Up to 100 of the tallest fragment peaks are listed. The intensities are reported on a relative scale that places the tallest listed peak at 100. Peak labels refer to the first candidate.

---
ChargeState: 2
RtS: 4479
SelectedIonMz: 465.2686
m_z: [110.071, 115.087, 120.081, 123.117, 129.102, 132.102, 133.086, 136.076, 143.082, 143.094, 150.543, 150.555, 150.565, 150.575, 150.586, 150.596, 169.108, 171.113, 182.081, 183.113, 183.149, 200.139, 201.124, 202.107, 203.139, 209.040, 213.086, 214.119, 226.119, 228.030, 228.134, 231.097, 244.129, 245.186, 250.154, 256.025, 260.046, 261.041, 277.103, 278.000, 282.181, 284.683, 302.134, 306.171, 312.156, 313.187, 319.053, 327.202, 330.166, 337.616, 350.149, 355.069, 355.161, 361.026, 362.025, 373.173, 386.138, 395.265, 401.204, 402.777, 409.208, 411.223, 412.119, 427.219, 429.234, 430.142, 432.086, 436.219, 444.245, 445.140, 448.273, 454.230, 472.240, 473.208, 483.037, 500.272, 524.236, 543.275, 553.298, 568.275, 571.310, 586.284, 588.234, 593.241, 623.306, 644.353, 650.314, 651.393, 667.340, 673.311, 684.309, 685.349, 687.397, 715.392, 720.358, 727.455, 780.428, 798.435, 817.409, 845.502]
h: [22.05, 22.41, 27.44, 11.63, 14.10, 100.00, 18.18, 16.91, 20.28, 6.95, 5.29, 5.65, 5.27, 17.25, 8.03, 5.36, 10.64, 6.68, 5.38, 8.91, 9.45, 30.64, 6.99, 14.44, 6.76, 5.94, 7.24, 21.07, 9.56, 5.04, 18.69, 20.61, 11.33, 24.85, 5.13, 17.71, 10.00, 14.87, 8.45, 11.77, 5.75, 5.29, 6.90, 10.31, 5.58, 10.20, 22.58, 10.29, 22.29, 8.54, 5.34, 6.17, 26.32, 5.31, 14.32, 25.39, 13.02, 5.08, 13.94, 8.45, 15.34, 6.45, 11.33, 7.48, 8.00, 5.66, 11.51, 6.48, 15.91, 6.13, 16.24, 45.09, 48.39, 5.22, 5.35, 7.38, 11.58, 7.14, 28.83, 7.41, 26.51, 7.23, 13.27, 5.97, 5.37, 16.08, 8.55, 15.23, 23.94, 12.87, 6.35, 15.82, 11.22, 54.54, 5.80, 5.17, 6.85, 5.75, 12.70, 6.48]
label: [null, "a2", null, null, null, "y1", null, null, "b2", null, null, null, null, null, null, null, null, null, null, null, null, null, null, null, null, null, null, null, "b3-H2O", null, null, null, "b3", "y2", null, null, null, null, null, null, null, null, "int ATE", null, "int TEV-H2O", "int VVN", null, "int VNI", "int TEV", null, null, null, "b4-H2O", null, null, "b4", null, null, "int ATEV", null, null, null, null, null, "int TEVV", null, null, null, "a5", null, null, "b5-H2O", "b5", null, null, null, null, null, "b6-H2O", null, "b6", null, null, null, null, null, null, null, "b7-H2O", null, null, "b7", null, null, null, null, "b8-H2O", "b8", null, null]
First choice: AATEVVNIL - 0.98
PTMs: none
Monoisotopic mass: 928.5229 Da
Mass error: -0.3 ppm
Residues whose order the peaks leave open: none

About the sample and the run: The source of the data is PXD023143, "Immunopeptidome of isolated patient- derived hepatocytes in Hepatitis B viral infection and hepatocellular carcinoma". Species sampled: Homo sapiens. Experimental condition: extract: HLA-I bound peptides (immunoprecipitation). The peptides were not produced by a protease digestion step. Note that the data were acquired on Orbitrap Fusion Lumos with HCD fragmentation.